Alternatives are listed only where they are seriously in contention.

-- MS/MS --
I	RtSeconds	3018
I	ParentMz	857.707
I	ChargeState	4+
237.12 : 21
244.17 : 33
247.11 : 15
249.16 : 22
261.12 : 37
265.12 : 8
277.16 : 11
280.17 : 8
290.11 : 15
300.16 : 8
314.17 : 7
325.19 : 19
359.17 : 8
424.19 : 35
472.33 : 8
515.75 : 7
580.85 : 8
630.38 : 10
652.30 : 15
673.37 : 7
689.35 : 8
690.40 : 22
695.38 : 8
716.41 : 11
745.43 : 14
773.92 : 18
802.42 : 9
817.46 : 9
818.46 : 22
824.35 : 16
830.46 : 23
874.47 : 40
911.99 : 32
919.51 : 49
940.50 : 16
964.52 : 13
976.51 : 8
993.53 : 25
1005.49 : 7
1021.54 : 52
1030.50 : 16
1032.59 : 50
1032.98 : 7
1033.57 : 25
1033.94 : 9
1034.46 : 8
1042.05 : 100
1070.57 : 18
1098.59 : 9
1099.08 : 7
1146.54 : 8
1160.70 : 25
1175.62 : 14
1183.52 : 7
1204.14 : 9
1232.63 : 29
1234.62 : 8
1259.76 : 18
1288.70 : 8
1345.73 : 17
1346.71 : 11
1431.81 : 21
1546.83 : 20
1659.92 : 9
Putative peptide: K[Carbamidomethyl]FELGLEFPNLPYYIDGDVKLTQSMAIIR
Probability: 0.40
Next best: KFE[Carbamidomethyl]LGLEFPNLPYYIDGDVKLTQSMAIIR (prob. 0.20); [Carbamidomethyl]-KFELGLEFPNLPYYIDGDVKLTQSMAIIR (prob. 0.05)
Neutral mass: 3426.799 Da
Annotated peaks for the first candidate:
249.16  internal-YI-CO
261.12  internal-PY
277.16  internal-YI
300.16  internal-ELG
325.19  internal-PNL
359.17  internal-FPN
424.19  internal-PYY
472.33  y(4)
580.85  y(10)++
630.38  y(11)++
652.30  internal-PYYID
673.37  b(11)++
690.40  y(6)
716.41  y(13)++
745.43  b(6)
773.92  y(14)++
818.46  y(7)
830.46  y(15)++
874.47  b(7)
911.99  y(16)++
919.51  y(8)
993.53  y(17)++
1021.54  b(8)
1032.59  y(9)
1042.05  y(18)++
1098.59  y(19)++
1160.70  y(10)
1204.14  y(21)++
1232.63  b(10)
1259.76  y(11)
1345.73  b(11)
1431.81  y(13)
1546.83  y(14)
1659.92  y(15)

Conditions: Sample species: Homo sapiens. Conditions of this sample: material: cell lysate GST pull-down; extract: GST affinity purification, tryptic peptides. Peptides were produced with trypsin as the protease. MS2 spectra: HCD, acquired on Q Exactive.